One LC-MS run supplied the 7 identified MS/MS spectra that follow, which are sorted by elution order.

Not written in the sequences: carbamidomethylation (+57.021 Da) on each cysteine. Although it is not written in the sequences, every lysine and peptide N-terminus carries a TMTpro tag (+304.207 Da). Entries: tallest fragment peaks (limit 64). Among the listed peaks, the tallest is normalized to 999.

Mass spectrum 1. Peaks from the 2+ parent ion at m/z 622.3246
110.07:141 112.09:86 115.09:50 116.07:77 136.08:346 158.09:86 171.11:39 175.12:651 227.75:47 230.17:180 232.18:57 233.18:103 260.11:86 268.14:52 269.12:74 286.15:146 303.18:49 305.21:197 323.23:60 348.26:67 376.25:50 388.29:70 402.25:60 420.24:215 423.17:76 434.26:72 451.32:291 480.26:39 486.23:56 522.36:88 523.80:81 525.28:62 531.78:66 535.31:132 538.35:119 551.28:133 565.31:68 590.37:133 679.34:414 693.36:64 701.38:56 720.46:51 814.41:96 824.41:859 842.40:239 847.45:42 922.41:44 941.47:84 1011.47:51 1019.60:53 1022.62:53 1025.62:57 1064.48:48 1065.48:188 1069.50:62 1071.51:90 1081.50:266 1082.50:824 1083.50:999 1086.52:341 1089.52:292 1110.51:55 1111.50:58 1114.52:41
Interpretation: DMQYVQR 0.99
PTMs: only the fixed ones
Precursor error: -0.4 ppm
Bonds covered: 6 of 6
Observed mass: 1242.635 Da
Interpreted peaks:
| m/z | ion |
|---|---|
| 175.12 | y1+ |
| 303.18 | y2+ |
| 402.25 | y3+ |
| 565.31 | y4+ |
| 693.36 | y5+ |
| 824.41 | y6+ |
| 420.24 | b1+ |
| 551.28 | b2+ |
| 679.34 | b3+ |
| 842.40 | b4+ |
| 941.47 | b5+ |
| 158.09 | y1-NH3+ |
| 286.15 | y2-NH3+ |
| 814.41 | a4+ |
| 423.17 | int(MQY) |
| 112.09 | imm R-NH3 |
| 136.08 | imm Y |
| 305.21 | intact tag |

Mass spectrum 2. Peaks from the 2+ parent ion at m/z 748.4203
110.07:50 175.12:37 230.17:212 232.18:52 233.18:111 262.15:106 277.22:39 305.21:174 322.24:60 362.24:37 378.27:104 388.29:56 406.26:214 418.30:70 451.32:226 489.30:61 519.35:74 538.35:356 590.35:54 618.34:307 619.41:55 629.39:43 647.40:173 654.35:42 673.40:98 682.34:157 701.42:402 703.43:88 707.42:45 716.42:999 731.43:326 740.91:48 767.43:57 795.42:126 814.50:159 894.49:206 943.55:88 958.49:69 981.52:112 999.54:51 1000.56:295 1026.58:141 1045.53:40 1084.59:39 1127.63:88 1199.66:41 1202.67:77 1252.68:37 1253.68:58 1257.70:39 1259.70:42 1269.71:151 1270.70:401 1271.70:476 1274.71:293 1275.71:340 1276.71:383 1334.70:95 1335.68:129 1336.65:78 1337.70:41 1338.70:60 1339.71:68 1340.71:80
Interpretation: TM(ox)EIYSK 0.99
PTMs: oxidation on M2
Precursor error: +0.8 ppm
Bonds covered: 6 of 6
Observed mass: 1494.826 Da
Interpreted peaks:
| m/z | ion |
|---|---|
| 451.32 | y1+ |
| 538.35 | y2+ |
| 701.42 | y3+ |
| 814.50 | y4+ |
| 943.55 | y5+ |
| 406.26 | b1+ |
| 682.34 | b3+ |
| 795.42 | b4+ |
| 958.49 | b5+ |
| 1045.53 | b6+ |
| 1026.58 | y6-CH4SO+ |
| 489.30 | b2-CH4SO+ |
| 618.34 | b3-CH4SO+ |
| 731.43 | b4-CH4SO+ |
| 894.49 | b5-CH4SO+ |
| 981.52 | b6-CH4SO+ |
| 378.27 | a1+ |
| 654.35 | a3+ |
| 767.43 | a4+ |
| 716.42 | precursor-CH4SO++ |
| 305.21 | intact tag |

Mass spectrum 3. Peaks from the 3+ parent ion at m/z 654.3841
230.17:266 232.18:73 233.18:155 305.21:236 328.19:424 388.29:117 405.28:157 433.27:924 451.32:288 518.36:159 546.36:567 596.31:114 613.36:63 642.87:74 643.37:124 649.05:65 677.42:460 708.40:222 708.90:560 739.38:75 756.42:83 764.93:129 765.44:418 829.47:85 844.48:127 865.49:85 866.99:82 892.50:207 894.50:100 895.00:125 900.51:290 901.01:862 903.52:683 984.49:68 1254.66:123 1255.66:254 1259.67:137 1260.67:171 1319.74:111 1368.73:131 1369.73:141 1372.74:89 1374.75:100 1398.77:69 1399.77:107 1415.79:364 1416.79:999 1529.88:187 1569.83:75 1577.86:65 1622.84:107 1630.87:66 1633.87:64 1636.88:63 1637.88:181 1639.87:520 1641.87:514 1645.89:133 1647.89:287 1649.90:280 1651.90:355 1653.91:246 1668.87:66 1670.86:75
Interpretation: QLPSGGLNGRPEK 0.90
PTMs: only the fixed ones
Precursor error: -2.4 ppm
Bonds covered: 5 of 12
Observed mass: 1960.130 Da
Interpreted peaks:
| m/z | ion |
|---|---|
| 451.32 | y1+ |
| 677.42 | y3+ |
| 1415.79 | y11+ |
| 708.40 | y11++ |
| 433.27 | b1+ |
| 546.36 | b2+ |
| 844.48 | b6+ |
| 642.87 | b10++ |
| 1398.77 | y11-NH3+ |
| 405.28 | a1+ |
| 518.36 | a2+ |
| 305.21 | intact tag |
| 1399.77 | y11-NH3+ isotope |

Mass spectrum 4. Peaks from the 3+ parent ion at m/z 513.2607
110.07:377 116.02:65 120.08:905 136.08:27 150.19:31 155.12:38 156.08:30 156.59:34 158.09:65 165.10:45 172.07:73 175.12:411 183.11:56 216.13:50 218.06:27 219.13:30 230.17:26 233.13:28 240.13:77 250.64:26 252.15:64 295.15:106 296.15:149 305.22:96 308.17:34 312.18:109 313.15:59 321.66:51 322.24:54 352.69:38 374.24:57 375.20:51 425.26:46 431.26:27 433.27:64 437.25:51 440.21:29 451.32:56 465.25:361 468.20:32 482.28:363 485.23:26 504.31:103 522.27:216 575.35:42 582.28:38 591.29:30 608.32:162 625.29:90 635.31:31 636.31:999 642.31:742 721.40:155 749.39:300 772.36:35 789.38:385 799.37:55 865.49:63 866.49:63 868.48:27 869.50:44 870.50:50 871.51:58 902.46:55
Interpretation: CGNLFCGLHR 0.99
PTMs: only the fixed ones
Precursor error: -0.8 ppm
Bonds covered: 9 of 9
Observed mass: 1536.760 Da
Interpreted peaks:
| m/z | ion |
|---|---|
| 175.12 | y1+ |
| 312.18 | y2+ |
| 156.59 | y2++ |
| 425.26 | y3+ |
| 482.28 | y4+ |
| 642.31 | y5+ |
| 321.66 | y5++ |
| 789.38 | y6+ |
| 902.46 | y7+ |
| 465.25 | b1+ |
| 522.27 | b2+ |
| 636.31 | b3+ |
| 749.39 | b4+ |
| 158.09 | y1-NH3+ |
| 295.15 | y2-NH3+ |
| 625.29 | y5-NH3+ |
| 313.15 | y5-NH3++ |
| 772.36 | y6-NH3+ |
| 437.25 | a1+ |
| 608.32 | a3+ |
| 721.40 | a4+ |
| 172.07 | int(GN) |
| 218.06 | int(CG) |
| 308.17 | int(GLH) |
| 375.20 | int(NLF) |
| 468.20 | int(CGLH) |
| 110.07 | imm H |
| 120.08 | imm F |
| 305.22 | intact tag |

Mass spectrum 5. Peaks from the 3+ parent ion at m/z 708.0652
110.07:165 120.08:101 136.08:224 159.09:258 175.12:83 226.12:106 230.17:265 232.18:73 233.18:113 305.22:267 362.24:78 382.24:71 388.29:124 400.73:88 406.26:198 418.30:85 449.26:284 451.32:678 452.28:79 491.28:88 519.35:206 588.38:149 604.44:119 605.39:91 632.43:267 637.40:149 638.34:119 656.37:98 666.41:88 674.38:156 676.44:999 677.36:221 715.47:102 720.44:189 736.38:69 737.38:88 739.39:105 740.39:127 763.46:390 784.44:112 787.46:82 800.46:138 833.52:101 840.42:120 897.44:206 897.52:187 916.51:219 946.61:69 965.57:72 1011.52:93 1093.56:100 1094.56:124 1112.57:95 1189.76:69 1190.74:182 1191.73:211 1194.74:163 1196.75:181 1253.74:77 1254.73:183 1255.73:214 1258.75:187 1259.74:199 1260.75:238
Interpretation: AGPGSLELCGLPSQK 0.90
PTMs: only the fixed ones
Precursor error: -0.5 ppm
Bonds covered: 6 of 14
Observed mass: 2121.174 Da
Interpreted peaks:
| m/z | ion |
|---|---|
| 451.32 | y1+ |
| 666.41 | y3+ |
| 763.46 | y4+ |
| 382.24 | y4++ |
| 674.38 | b5+ |
| 787.46 | b6+ |
| 916.51 | b7+ |
| 656.37 | b5-H2O+ |
| 305.22 | intact tag |

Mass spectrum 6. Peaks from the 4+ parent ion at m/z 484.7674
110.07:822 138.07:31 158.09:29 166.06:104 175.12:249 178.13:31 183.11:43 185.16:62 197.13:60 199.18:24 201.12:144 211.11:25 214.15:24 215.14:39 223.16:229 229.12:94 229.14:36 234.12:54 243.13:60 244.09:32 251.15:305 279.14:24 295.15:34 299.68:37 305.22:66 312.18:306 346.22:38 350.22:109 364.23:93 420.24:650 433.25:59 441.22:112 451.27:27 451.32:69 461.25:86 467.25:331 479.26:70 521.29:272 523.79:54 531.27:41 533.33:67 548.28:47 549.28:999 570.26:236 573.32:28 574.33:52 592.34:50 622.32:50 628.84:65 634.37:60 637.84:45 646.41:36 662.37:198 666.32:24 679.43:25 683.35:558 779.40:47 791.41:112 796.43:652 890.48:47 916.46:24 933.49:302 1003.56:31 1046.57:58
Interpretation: DELEVIHLIEEHR 0.99
PTMs: only the fixed ones
Precursor error: +1.0 ppm
Bonds covered: 12 of 12
Observed mass: 1935.040 Da
Interpreted peaks:
| m/z | ion |
|---|---|
| 175.12 | y1+ |
| 312.18 | y2+ |
| 441.22 | y3+ |
| 570.26 | y4+ |
| 683.35 | y5+ |
| 796.43 | y6+ |
| 933.49 | y7+ |
| 467.25 | y7++ |
| 1046.57 | y8+ |
| 523.79 | y8++ |
| 573.32 | y9++ |
| 637.84 | y10++ |
| 420.24 | b1+ |
| 549.28 | b2+ |
| 662.37 | b3+ |
| 791.41 | b4+ |
| 890.48 | b5+ |
| 1003.56 | b6+ |
| 158.09 | y1-NH3+ |
| 295.15 | y2-NH3+ |
| 666.32 | y5-NH3+ |
| 779.40 | y6-NH3+ |
| 916.46 | y7-NH3+ |
| 628.84 | y10-H2O++ |
| 531.27 | b2-H2O+ |
| 521.29 | a2+ |
| 634.37 | a3+ |
| 201.12 | int(EV-CO) |
| 211.11 | int(EV-H2O) |
| 215.14 | int(EL-CO) |
| 223.16 | int(IH-CO) |
| 229.12 | int(EV) |
| 243.13 | int(EL) |
| 251.15 | int(IH) |
| 350.22 | int(VIH) |
| 364.23 | int(IHL) |
| 479.26 | int(EVIH) |
| 110.07 | imm H |
| 305.22 | intact tag |

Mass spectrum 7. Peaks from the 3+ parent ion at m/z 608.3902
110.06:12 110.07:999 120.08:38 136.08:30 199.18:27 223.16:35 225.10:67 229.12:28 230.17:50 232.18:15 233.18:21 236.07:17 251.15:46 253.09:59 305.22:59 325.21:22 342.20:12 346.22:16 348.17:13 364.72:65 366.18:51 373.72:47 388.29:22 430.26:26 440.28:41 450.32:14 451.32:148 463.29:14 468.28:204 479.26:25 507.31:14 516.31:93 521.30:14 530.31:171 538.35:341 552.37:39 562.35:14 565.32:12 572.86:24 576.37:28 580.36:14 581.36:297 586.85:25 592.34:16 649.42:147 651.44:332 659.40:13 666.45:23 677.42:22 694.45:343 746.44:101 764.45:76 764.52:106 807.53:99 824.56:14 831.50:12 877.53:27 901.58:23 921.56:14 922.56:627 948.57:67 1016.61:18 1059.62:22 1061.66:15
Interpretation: GTLTSLALLPTK 0.90
PTMs: only the fixed ones
Precursor error: +3.4 ppm
Bonds covered: 10 of 11
Observed mass: 1822.149 Da
Interpreted peaks:
| m/z | ion |
|---|---|
| 451.32 | y1+ |
| 552.37 | y2+ |
| 649.42 | y3+ |
| 325.21 | y3++ |
| 463.29 | b2+ |
| 576.37 | b3+ |
| 677.42 | b4+ |
| 764.45 | b5+ |
| 877.53 | b6+ |
| 948.57 | b7+ |
| 1061.66 | b8+ |
| 659.40 | b4-H2O+ |
| 746.44 | b5-H2O+ |
| 305.22 | intact tag |

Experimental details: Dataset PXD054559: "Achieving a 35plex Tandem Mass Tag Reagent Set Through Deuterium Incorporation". The sample originates from Homo sapiens. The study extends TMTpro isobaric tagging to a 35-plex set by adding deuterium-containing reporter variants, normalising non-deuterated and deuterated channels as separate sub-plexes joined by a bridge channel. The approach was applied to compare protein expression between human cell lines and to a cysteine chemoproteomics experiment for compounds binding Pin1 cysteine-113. Sample conditions: material: cells. The digestion used trypsin. Fragmentation type: HCD.